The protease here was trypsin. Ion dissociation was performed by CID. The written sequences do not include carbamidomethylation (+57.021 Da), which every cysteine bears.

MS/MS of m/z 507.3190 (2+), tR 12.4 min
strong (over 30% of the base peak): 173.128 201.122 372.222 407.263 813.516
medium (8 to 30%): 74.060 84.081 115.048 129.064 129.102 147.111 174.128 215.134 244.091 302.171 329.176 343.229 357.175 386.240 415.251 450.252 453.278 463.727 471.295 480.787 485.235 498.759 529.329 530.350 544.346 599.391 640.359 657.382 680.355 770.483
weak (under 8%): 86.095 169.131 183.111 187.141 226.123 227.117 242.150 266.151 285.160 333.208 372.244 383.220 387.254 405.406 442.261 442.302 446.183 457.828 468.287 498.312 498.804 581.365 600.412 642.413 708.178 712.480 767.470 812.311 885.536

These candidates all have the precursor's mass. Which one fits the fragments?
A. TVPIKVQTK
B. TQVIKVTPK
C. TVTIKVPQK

C
Per candidate, the matched b and y ions number 4 for A, 5 for B and 11 for C.

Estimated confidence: 0.99
Marked peaks: [(74.060, "a1"), (84.081, "immonium K-17"), (86.095, "immonium L/I"), (129.102, "y1-18"), (147.111, "y1"), (173.128, "a2"), (183.111, "b2-18"), (201.122, "b2"), (302.171, "b3"), (372.222, "y3"), (407.263, "y7^2"), (415.251, "b4"), (442.302, "int(VTIK)"), (453.278, "y4-18"), (471.295, "y4"), (498.312, "precursor-18^2"), (498.804, "precursor-17^2"), (599.391, "y5"), (642.413, "b6"), (712.480, "y6"), (813.516, "y7")]
Looks chimeric with: GGEIQPVSVK/2 at m/z 507.28, with b2 115.048, b3 244.091, b4 357.175, b5 485.235, y5 529.329